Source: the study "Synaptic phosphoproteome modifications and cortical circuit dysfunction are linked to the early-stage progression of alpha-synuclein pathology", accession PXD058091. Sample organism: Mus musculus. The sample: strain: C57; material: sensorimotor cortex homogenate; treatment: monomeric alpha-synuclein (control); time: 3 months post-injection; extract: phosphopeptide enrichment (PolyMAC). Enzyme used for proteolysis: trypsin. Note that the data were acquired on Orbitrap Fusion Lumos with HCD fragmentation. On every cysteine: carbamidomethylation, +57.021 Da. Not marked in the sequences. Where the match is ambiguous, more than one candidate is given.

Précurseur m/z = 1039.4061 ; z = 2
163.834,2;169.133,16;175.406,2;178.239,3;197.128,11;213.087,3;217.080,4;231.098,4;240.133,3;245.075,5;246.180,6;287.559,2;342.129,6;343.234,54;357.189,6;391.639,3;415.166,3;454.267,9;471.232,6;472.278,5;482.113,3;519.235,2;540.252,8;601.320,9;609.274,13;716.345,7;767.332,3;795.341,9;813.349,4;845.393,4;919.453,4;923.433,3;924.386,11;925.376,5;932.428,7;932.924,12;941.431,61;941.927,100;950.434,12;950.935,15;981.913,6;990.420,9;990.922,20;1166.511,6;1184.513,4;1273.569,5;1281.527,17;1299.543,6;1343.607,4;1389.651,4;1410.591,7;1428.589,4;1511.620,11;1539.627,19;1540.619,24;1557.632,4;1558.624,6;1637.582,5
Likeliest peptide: AERGGS(ph)S(ph)GEELEDEEPVK
Chance of being right: 99%
Chemical formula: C77H126N22O41P2; Calculated monoisotopic mass: 2076.7926 Da; Matched intensity: 25%; Cleavages seen: 9 of 17; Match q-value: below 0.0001; Protein: Hepatoma-derived growth factor-related protein 2 (Hdgfl2, Q3UMU9); Protein positions: 361-378; Species: Mus musculus; Observed mass: 2076.798 Da; Order taken from the database: A1-R3, G8-L11, V17-K18
Peak labels: y2 = 246.18; y3 = 343.23; b3 = 357.19; y4-H2O = 454.27; b5 = 471.23; y4 = 472.28; b6-H3PO4 = 540.25; y5 = 601.32; y6 = 716.35; y7 = 845.39; prec-H3PO4++ = 990.42; prec-H3PO4++ M+1 = 990.92; y11 = 1273.57; b15-H3PO4 = 1637.58